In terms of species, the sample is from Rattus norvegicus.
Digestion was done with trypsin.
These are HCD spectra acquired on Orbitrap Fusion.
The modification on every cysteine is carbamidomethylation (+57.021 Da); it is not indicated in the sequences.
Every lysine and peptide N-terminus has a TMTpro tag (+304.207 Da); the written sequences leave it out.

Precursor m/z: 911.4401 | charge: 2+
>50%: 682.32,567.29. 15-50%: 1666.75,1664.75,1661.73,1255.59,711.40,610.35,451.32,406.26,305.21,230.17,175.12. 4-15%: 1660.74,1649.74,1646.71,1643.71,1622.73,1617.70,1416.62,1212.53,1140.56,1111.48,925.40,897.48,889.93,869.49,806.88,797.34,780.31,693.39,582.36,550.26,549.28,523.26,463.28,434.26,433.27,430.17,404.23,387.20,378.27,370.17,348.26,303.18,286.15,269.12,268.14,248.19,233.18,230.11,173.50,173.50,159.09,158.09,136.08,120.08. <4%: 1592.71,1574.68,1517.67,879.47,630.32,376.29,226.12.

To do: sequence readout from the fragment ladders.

Precursor m/z 911.4401, charge 2+, neutral mass 1820.866 Da.

y series, read from the C-terminus, starting from water plus a proton (19.018):
y1 175.12: +156.10 = R
y2 303.18: +128.06 = Q
y3 404.23: +101.05 = T
y4 567.29: +163.06 = Y
y5 682.32: +115.03 = D
y6 797.34: +115.02 = D
y7 925.40: +128.06 = Q
y8 1111.48: +186.08 = W
y9 1212.53: +101.05 = T
y11 1416.62: +204.09 = possibly F + G
What is left from the last y ion to MH+: 405.25 = T with the terminal +304.21

b series, N-terminal residue first, counted from a proton (1.007):
b1 406.26: +405.25 = T with the terminal +304.21
b2 463.28: +57.02 = G
b3 610.35: +147.07 = F
b4 711.40: +101.05 = T
b5 897.48: +186.08 = W
b7 1140.56: +243.08 = possibly D + Q, or E + N
b8 1255.59: +115.03 = D

TGFTWQDDYTQR is the matched peptide, and its calculated mass is 1820.865 Da.

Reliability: 99%
Explained peaks: y4 = 567.29, y5 = 682.32, y1 = 175.12, b1 = 406.26, b4 = 711.40, b3 = 610.35, whole tag = 305.21, b8 = 1255.59, y2-17 = 286.15, y11 = 1416.62, imm Y = 136.08, b2 = 463.28, y8 = 1111.48, b5 = 897.48, y9 = 1212.53, a3 = 582.36, imm W = 159.09, int TQ = 230.11, y3 = 404.23, y6 = 797.34, y3-17 = 387.20, y2 = 303.18, a1 = 378.27, b7 = 1140.56, y7 = 925.40, y4-17 = 550.26, y1-17 = 158.09, b4-18 = 693.39, y4-18 = 549.28, a5 = 869.49, int WQD = 430.17, imm F = 120.08, y6-17 = 780.31, b5-18 = 879.47